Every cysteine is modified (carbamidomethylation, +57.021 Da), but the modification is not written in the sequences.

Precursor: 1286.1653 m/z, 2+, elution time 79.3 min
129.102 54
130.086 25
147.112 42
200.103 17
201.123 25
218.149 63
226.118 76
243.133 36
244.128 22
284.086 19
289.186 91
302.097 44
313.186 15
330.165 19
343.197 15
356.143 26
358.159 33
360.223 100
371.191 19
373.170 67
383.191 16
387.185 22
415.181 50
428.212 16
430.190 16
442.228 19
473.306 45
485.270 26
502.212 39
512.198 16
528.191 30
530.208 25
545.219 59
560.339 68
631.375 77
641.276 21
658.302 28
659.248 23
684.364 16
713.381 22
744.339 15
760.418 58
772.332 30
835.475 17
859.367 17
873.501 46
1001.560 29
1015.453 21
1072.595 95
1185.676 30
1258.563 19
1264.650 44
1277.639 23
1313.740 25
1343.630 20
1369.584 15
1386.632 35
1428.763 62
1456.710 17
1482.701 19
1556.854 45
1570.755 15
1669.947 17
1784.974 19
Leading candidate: (carb)-SLEGDLEDLKDQIAQLEASLAAAK 99%
Modified residues: carbamylation on the N-terminus
Elemental formula: C109H183N29O42
Theoretical neutral mass: 2570.3075 Da
Error: +3.3 ppm
Cleavages seen: 22 of 23
Organism: Homo sapiens
Identified fragments:
m/z 129.102: y1-18
m/z 130.086: y1-17
m/z 147.112: y1
m/z 200.103: AQ internal
m/z 201.123: y2-17
m/z 218.149: y2
m/z 226.118: b2-18
m/z 243.133: LE internal
m/z 244.128: b2
m/z 284.086: EGD-18 internal
m/z 289.186: y3
m/z 302.097: EGD internal
m/z 313.186: QIA internal
m/z 343.197: y4-17
m/z 358.159: DLE internal
m/z 360.223: y4
m/z 371.191: QLE internal
m/z 373.170: b3
m/z 415.181: LEGD internal
m/z 428.212: DQIA internal
m/z 430.190: b4
m/z 442.228: AQLE internal
m/z 473.306: y5
m/z 485.270: LKDQ internal
m/z 545.219: b5
m/z 560.339: y6
m/z 631.375: y7
m/z 658.302: b6
m/z 760.418: y8
m/z 835.475: y16^2+
m/z 873.501: y9
m/z 1001.560: y10
m/z 1015.453: b9
m/z 1072.595: y11
m/z 1185.676: y12
m/z 1277.639: parent-17^2+
m/z 1313.740: y13
m/z 1386.632: b12
m/z 1428.763: y14
m/z 1482.701: b13-17
m/z 1556.854: y15
m/z 1570.755: b14
m/z 1669.947: y16
m/z 1784.974: y17

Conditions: The sample derives from Homo sapiens. The sample: clinical group: histologically normal; time: fetal; material: testis; extract: basic reversed-phase peptide fractionation; method: basic reversed-phase fractionation, LTQ Orbitrap Elite; fraction: 28. Proteolysis was carried out with trypsin. Fragmentation was carried out by HCD.